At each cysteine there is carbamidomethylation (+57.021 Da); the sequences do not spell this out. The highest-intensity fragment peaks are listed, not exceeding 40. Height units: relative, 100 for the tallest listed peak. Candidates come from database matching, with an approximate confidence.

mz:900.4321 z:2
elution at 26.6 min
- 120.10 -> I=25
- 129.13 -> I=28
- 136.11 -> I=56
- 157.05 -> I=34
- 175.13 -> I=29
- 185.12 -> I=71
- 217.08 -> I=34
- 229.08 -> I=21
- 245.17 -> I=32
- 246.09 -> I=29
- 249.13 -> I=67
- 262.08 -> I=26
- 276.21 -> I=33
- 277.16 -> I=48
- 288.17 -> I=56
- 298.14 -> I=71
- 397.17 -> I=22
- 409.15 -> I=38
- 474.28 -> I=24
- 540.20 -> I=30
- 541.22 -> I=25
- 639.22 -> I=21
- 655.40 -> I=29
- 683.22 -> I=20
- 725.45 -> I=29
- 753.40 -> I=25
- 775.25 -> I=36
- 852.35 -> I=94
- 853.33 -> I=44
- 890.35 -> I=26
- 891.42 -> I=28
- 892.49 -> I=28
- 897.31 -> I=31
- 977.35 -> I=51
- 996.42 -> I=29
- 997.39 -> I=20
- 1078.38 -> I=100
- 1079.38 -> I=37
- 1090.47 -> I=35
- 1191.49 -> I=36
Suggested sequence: LYGTGPSQVEEVMFDK (99%)
Calculated monoisotopic mass: 1798.8448 Da; Precursor error: +2.7 ppm; Share of listed intensity explained: 34%; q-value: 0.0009; Measured neutral mass: 1798.850 Da
Fragment assignments:
  262.08 y2 +DK
  409.15 y3 +F
  540.20 y4 +M
  639.22 y5 +V
  897.31 y7 +EE
  996.42 y8 +V
  683.22 y12++
  277.16 b2 +LY
  129.13 y1-H2O
  753.40 y14-H2O++
  474.28 b5-H2O
  249.13 a2
  891.42 precursor-H2O++
  120.10 imm. F
  136.11 imm. Y
  997.39 y8 iso1

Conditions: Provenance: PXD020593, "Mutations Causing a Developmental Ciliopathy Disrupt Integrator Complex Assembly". The study covers Drosophila melanogaster and Homo sapiens. Recorded for this sample: strain: S2. Enzyme used for proteolysis: trypsin. Instrument: Orbitrap Fusion. Fragment masses are of low resolution, good to about 0.5 m/z.